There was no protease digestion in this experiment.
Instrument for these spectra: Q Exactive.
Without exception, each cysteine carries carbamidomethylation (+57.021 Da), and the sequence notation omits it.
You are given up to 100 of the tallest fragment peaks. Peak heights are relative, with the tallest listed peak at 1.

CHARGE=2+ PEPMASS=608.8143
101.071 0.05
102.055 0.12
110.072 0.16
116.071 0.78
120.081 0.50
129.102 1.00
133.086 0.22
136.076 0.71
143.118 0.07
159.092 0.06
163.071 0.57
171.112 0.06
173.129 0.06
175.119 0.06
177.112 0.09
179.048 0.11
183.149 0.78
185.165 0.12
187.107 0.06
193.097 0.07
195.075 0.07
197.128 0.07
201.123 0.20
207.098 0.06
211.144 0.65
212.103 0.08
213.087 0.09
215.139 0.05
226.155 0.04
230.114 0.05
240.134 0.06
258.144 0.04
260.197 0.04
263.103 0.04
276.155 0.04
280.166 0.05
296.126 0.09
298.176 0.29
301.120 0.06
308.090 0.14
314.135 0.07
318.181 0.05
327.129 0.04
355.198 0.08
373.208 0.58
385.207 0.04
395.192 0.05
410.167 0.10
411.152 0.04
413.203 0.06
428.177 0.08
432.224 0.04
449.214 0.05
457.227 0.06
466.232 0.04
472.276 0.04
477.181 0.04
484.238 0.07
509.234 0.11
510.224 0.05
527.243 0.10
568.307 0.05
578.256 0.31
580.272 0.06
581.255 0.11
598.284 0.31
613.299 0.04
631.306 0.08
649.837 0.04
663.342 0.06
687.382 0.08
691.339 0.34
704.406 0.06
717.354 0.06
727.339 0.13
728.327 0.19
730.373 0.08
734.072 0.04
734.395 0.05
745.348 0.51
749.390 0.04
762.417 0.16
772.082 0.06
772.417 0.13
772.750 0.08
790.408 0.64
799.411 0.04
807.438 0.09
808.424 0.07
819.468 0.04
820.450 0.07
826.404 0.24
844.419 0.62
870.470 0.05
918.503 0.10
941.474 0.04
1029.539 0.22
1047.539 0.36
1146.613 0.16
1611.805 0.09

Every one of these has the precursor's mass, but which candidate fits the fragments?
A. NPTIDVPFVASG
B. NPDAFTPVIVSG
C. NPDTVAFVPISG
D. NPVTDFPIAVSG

Answer: C, NPDTVAFVPISG. The b and y ions that match come to 2 for A, 4 for B, 12 for C and 3 for D.

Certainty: very high
Assignments: 120.081 imm F, 163.071 y2, 195.075 b2-NH3, 212.103 b2, 258.144 y3-H2O, 276.155 y3, 280.166 PIS-H2O internal, 296.126 PDT-H2O internal, 298.176 PIS internal, 314.135 PDT internal, 318.181 VAF internal, 327.129 b3, 355.198 y4-H2O, 373.208 y4, 410.167 b4-H2O, 411.152 b4-NH3, 413.203 PDTV internal, 428.177 b4, 472.276 y5, 484.238 PDTVA internal, 509.234 b5-H2O, 510.224 b5-NH3, 527.243 b5, 580.272 b6-H2O, 581.255 b6-NH3, 598.284 b6, 631.306 PDTVAF internal, 717.354 a7, 727.339 b7-H2O, 728.327 b7-NH3, 745.348 b7, 826.404 b8-H2O, 844.419 b8, 941.474 b9